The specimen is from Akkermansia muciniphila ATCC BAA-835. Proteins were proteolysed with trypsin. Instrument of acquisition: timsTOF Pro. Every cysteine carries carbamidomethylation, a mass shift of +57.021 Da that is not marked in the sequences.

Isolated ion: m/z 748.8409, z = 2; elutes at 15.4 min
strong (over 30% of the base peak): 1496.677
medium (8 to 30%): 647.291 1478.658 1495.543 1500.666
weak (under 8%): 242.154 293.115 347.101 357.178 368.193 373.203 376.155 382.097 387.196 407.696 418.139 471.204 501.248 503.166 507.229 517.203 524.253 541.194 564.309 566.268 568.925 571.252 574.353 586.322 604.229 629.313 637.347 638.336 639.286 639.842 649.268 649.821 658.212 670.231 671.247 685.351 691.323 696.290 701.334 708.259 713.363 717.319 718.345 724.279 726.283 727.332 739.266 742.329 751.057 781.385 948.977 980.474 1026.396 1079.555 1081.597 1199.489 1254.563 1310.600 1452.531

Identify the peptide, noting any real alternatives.
EGCAVDDLLHPDR, high

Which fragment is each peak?
347.101	b3
387.196	y3
418.139	b4
507.229	y4-17
517.203	b5
524.253	y4
637.347	y5
647.291	y11-17^2+
980.474	y8
1079.555	y9
1310.600	y11
1496.677	prec

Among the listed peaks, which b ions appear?
b3, b4 and b5.

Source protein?
UDP-glucose 6-dehydrogenase (Amuc_1435, B2UKY4), residues 158 to 170.

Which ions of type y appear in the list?
y3, y4, y5, y8, y9 and y11.